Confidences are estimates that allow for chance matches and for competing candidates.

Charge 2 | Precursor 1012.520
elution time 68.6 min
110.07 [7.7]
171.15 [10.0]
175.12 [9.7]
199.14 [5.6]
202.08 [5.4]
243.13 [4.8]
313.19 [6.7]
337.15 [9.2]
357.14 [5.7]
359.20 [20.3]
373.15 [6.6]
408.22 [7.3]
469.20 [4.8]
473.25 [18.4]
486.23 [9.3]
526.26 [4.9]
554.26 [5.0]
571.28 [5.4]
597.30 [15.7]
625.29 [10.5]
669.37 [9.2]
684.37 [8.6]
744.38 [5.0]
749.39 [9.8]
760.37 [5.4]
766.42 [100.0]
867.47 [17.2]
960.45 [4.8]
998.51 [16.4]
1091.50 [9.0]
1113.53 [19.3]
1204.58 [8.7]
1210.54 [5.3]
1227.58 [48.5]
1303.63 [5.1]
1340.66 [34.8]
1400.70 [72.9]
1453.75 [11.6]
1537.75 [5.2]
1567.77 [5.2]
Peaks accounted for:
ion	m/z
y1	175.12
y3	359.20
y4	473.25
y6	669.37
y7	766.42
y8	867.47
y9	998.51
y10	1113.53
y11	1227.58
y12	1340.66
y13	1453.75
b2	199.14
b3	313.19
b6	571.28
b7	684.37
y7-NH3	749.39
y11-NH3	1210.54
b6-NH3	554.26
a2	171.15
internal-NS	202.08
internal-NSGN	373.15
internal-PPVN	408.22
Potential peptides: {"VVNSGNLLNDMTPPVNPSR": "99%"}
Mods: none; Chemical formula: C85H142N26O29S; Monoisotopic mass: 2023.0157 Da; Backbone bonds with an ion: 13 of 18; Protein: Calnexin (CANX, P27824); Taxon: Homo sapiens; Observed mass: 2023.025 Da

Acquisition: Sample species: Homo sapiens. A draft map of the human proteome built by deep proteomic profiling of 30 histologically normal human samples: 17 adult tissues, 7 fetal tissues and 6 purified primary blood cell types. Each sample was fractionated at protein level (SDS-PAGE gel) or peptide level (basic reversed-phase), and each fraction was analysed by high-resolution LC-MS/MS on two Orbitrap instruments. Experimental condition: clinical group: histologically normal; time: adult; material: gallbladder; extract: basic reversed-phase peptide fractionation; method: basic reversed-phase fractionation, LTQ Orbitrap Elite; fraction: 19. The data were collected using HCD fragmentation.